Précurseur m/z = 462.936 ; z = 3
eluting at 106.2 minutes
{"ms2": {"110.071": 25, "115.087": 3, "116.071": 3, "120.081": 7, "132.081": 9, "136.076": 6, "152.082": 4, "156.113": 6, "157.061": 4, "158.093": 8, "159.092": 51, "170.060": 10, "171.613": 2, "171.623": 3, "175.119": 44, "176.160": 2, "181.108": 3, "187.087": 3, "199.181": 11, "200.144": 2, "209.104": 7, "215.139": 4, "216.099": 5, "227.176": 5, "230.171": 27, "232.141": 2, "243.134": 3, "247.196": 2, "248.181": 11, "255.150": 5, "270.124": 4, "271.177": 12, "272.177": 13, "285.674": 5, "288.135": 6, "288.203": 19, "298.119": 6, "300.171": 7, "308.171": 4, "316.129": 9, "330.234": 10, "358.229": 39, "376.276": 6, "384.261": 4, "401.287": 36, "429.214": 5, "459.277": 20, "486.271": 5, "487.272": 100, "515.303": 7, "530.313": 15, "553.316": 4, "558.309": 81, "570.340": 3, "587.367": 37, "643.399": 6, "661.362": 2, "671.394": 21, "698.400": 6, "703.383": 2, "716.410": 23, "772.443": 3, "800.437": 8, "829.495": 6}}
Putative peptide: (+229.16)-QEALEWLIR
Conf.: 0.99
Lower-ranked matches: none
Intensity explained: 80%
Cleavages seen: 8 of 8
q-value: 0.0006
Organism: Homo sapiens
Neutral mass: 1385.786 Da
Order taken from the database: none
Peak identities: y1 at 175.119; y2 at 288.203; y3 at 401.287; y4 at 587.367; y5 at 716.410; y6 at 829.495; b1 at 358.229; b2 at 487.272; b3 at 558.309; b4 at 671.394; b5 at 800.437; y1-NH3 at 158.093; y2-NH3 at 271.177; y3-NH3 at 384.261; y4-NH3 at 570.340; y4-NH3++ at 285.674; y5-H2O at 698.400; a1 at 330.234; a2 at 459.277; a3 at 530.313; a4 at 643.399; a5 at 772.443; LI-CO internal at 199.181; LE-CO internal at 215.139; LI internal at 227.176; LE internal at 243.134; WL-CO internal at 272.177; EW-CO internal at 288.135; EW-H2O internal at 298.119; WL internal at 300.171; EW internal at 316.129; LEW internal at 429.214; imm. W at 159.092; tag ion at 230.171

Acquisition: Species of origin: Homo sapiens. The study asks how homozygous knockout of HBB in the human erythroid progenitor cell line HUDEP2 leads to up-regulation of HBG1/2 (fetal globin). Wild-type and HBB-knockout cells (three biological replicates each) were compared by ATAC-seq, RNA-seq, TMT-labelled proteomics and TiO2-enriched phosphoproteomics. Sample conditions: strain: HUDEP2; material: cells; mixed conditions: wild type and HBB knockout. Digestion of the proteins employed trypsin. These are HCD spectra acquired on LTQ Orbitrap.